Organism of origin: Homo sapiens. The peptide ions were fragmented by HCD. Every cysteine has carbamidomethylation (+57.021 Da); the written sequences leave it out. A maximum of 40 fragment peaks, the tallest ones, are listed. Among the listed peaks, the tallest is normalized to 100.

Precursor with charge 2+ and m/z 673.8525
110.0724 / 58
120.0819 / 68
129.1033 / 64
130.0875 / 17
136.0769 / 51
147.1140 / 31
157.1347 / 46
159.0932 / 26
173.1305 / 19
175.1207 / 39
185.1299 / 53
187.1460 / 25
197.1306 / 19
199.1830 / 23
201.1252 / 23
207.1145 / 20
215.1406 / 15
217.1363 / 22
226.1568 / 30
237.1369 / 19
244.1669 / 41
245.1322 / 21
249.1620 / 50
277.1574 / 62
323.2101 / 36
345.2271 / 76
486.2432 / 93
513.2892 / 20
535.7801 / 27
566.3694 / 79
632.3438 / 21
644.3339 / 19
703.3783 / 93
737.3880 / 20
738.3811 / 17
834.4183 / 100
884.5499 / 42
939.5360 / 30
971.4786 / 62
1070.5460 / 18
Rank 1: LYVHMATADGLR
P(correct): 0.99
Alternatives: none
Calculated monoisotopic mass: 1345.6813 Da | Share of listed intensity explained: 51% | Source protein: Neutral alpha-glucosidase AB (GANAB, Q14697) | Location: 577-588
Ion assignments:
110.0724 / 58 = imm H
120.0819 / 68 = unknown
129.1033 / 64 = unknown
130.0875 / 17 = unknown
136.0769 / 51 = imm Y
147.1140 / 31 = unknown
157.1347 / 46 = unknown
159.0932 / 26 = unknown
173.1305 / 19 = unknown
175.1207 / 39 = y1
185.1299 / 53 = unknown
187.1460 / 25 = unknown
197.1306 / 19 = unknown
199.1830 / 23 = unknown
201.1252 / 23 = unknown
207.1145 / 20 = unknown
215.1406 / 15 = unknown
217.1363 / 22 = unknown
226.1568 / 30 = unknown
237.1369 / 19 = int. VH
244.1669 / 41 = unknown
245.1322 / 21 = unknown
249.1620 / 50 = a2
277.1574 / 62 = b2
323.2101 / 36 = unknown
345.2271 / 76 = y3
486.2432 / 93 = y9 2+
513.2892 / 20 = b4
535.7801 / 27 = y10 2+
566.3694 / 79 = unknown
632.3438 / 21 = y6
644.3339 / 19 = b5
703.3783 / 93 = y7
737.3880 / 20 = unknown
738.3811 / 17 = unknown
834.4183 / 100 = y8
884.5499 / 42 = unknown
939.5360 / 30 = unknown
971.4786 / 62 = y9
1070.5460 / 18 = y10